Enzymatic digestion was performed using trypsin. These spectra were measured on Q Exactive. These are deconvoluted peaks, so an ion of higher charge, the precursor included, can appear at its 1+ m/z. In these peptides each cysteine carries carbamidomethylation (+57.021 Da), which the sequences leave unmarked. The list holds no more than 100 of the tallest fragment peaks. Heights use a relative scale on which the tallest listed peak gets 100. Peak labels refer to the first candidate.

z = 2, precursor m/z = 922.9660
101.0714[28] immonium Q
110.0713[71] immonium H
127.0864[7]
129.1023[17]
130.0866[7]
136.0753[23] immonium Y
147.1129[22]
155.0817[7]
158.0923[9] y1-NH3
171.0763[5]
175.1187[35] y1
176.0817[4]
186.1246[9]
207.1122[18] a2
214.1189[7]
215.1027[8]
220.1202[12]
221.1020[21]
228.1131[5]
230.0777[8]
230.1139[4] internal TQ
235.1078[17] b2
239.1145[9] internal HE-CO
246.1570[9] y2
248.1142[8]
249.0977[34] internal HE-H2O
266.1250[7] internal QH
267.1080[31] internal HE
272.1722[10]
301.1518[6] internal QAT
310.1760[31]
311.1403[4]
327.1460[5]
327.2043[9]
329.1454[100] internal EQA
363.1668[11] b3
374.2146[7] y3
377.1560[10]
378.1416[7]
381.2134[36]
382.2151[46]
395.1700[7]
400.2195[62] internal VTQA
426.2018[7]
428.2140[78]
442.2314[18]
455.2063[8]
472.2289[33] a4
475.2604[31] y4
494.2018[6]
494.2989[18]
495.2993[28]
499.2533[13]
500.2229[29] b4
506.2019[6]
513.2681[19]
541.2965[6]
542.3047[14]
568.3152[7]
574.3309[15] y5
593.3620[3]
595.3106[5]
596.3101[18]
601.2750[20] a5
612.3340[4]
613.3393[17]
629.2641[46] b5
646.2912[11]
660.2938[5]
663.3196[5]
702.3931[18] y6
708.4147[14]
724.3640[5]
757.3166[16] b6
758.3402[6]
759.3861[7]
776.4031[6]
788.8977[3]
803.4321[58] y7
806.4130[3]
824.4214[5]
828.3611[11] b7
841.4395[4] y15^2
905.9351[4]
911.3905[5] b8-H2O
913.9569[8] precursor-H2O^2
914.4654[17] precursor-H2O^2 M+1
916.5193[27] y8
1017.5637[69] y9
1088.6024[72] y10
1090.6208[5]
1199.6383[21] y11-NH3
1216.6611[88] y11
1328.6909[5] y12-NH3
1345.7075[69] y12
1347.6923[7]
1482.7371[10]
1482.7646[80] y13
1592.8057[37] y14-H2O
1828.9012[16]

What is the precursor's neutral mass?
1843.917 Da; that is (m/z − 1.00728) times 2.

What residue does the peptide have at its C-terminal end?
That is arginine (R).

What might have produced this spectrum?
- YAQHEQATLTQVTQAR [very high]

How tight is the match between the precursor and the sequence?
By calculation the m/z is 922.9661, which means an error of -0.1 ppm.

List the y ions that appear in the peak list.
y1, y2, y3, y4, y5, y6, y7, y8, y9, y10, y11, y12, y13 and y15.

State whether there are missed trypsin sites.
Count: 0.

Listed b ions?
b2, b3, b4, b5, b6 and b7.